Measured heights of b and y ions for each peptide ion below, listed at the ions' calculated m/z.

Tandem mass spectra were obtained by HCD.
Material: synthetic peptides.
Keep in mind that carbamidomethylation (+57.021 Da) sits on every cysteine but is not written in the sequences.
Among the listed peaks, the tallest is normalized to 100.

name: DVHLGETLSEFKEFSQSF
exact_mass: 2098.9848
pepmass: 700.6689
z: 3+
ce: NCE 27
peaks:
- [166.086, 100, "y1"]
- [215.103, 3, "b2"]
- [253.118, 91, "y2"]
- [352.162, 19, "b3"]
- [376.682, 4, "b7^2"]
- [381.177, 5, "y3"]
- [433.224, 4, "b8^2"]
- [465.246, 17, "b4"]
- [468.209, 6, "y4"]
- [476.740, 7, "b9^2"]
- [522.267, 6, "b5"]
- [651.310, 15, "b6"]
- [678.843, 4, "b12^2"]
- [743.365, 29, "b13^2"]
- [752.357, 33, "b7"]
- [816.899, 20, "b14^2"]
- [860.415, 19, "b15^2"]
- [865.441, 17, "b8"]
- [872.415, 10, "y7"]
- [924.444, 36, "b16^2"]
- [952.473, 12, "b9"]
- [967.960, 19, "b17^2"]
- [1019.483, 7, "y8"]
- [1081.516, 16, "b10"]
- [1228.584, 17, "b11"]
- [1235.558, 6, "y10"]

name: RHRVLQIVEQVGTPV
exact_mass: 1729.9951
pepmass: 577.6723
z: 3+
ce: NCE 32
peaks:
- [118.086, 7, "y1"]
- [215.139, 100, "y2"]
- [316.187, 3, "y3"]
- [452.285, 4, "b7^2"]
- [501.820, 4, "b8^2"]
- [566.341, 21, "b9^2"]
- [630.370, 35, "b10^2"]
- [679.904, 19, "b11^2"]
- [708.415, 33, "b12^2"]
- [758.939, 38, "b13^2"]

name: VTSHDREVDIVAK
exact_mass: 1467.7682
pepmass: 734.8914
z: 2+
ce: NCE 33
peaks:
- [147.113, 28, "y1"]
- [201.123, 6, "b2"]
- [218.150, 56, "y2"]
- [317.218, 16, "y3"]
- [413.196, 2, "b7^2"]
- [425.214, 2, "b4"]
- [430.302, 20, "y4"]
- [462.730, 3, "b8^2"]
- [465.274, 1, "y8^2"]
- [520.244, 100, "b9^2"]
- [540.241, 5, "b5"]
- [545.329, 3, "y5"]
- [576.786, 63, "b10^2"]
- [591.317, 2, "y10^2"]
- [626.320, 26, "b11^2"]
- [634.833, 5, "y11^2"]
- [661.839, 11, "b12^2"]
- [685.357, 5, "y12^2"]
- [696.342, 2, "b6"]
- [773.440, 1, "y7"]
- [825.385, 3, "b7"]
- [924.453, 4, "b8"]
- [929.541, 5, "y8"]
- [1039.480, 64, "b9"]
- [1044.568, 2, "y9"]
- [1152.564, 32, "b10"]
- [1251.633, 30, "b11"]
- [1268.659, 2, "y11"]
- [1322.670, 15, "b12"]

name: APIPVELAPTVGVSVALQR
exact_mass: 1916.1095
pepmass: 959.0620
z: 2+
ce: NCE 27
peaks:
- [175.119, 5, "y1"]
- [282.181, 4, "b3"]
- [303.178, 2, "y2"]
- [379.234, 3, "b4"]
- [478.302, 3, "b5"]
- [487.299, 4, "y4"]
- [607.345, 45, "b6"]
- [673.399, 4, "y6"]
- [720.429, 21, "b7"]
- [791.466, 38, "b8"]
- [818.475, 4, "y16^2"]
- [829.489, 15, "y8"]
- [1126.658, 100, "y11"]
- [1197.695, 37, "y12"]
- [1310.779, 17, "y13"]
- [1439.822, 11, "y14"]
- [1635.943, 10, "y16"]

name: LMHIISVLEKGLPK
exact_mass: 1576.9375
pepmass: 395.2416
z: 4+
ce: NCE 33
peaks:
- [147.113, 33, "y1"]
- [191.599, 3, "b3^2"]
- [244.166, 71, "y2"]
- [271.687, 3, "y5^2"]
- [348.199, 10, "b6^2"]
- [357.250, 4, "y3"]
- [382.191, 100, "b3"]
- [392.750, 23, "y7^2"]
- [414.271, 26, "y4"]
- [442.284, 9, "y8^2"]
- [445.278, 13, "y12^3"]
- [485.800, 14, "y9^2"]
- [488.958, 4, "y13^3"]
- [495.275, 29, "b4"]
- [542.366, 36, "y5"]
- [598.884, 7, "y11^2"]
- [608.359, 7, "b5"]
- [667.414, 4, "y12^2"]
- [671.409, 33, "y6"]
- [695.391, 6, "b6"]
- [784.493, 35, "y7"]
- [794.459, 8, "b7"]
- [883.561, 6, "y8"]
- [970.593, 17, "y9"]
- [1083.677, 3, "y10"]

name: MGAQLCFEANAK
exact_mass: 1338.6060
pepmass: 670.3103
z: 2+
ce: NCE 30
peaks:
- [147.113, 8, "y1"]
- [189.069, 37, "b2"]
- [218.150, 10, "y2"]
- [260.106, 30, "b3"]
- [332.193, 18, "y3"]
- [388.165, 27, "b4"]
- [403.230, 27, "y4"]
- [420.189, 6, "y7^2"]
- [476.731, 2, "y8^2"]
- [501.249, 10, "b5"]
- [532.273, 25, "y5"]
- [540.761, 4, "y9^2"]
- [576.279, 2, "y10^2"]
- [661.280, 5, "b6"]
- [679.341, 43, "y6"]
- [808.348, 1, "b7"]
- [839.372, 100, "y7"]
- [937.391, 1, "b8"]
- [952.456, 80, "y8"]
- [1080.514, 14, "y9"]
- [1151.551, 7, "y10"]
- [1193.508, 1, "b11"]
- [1208.573, 16, "y11"]

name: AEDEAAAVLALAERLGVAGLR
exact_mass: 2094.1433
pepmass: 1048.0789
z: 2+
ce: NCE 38
peaks:
- [175.119, 47, "y1"]
- [201.087, 18, "b2"]
- [288.203, 3, "y2"]
- [316.114, 51, "b3"]
- [345.224, 6, "y3"]
- [416.262, 8, "y4"]
- [445.157, 13, "b4"]
- [515.330, 3, "y5"]
- [516.194, 21, "b5"]
- [521.312, 4, "y10^2"]
- [572.352, 13, "y6"]
- [587.231, 29, "b6"]
- [613.372, 8, "y12^2"]
- [658.268, 27, "b7"]
- [669.914, 7, "y13^2"]
- [685.436, 18, "y7"]
- [719.449, 9, "y14^2"]
- [754.967, 8, "y15^2"]
- [757.336, 13, "b8"]
- [790.486, 11, "y16^2"]
- [826.004, 29, "y17^2"]
- [841.537, 7, "y8"]
- [870.420, 6, "b9"]
- [890.526, 100, "y18^2"]
- [941.457, 4, "b10"]
- [948.039, 38, "y19^2"]
- [1012.560, 3, "y20^2"]
- [1041.616, 4, "y10"]
- [1154.700, 6, "y11"]
- [1225.738, 6, "y12"]
- [1338.822, 10, "y13"]
- [1410.722, 3, "b14"]
- [1437.890, 5, "y14"]
- [1508.927, 3, "y15"]
- [1579.964, 3, "y16"]
- [1807.955, 3, "b19"]
- [1921.039, 4, "b20"]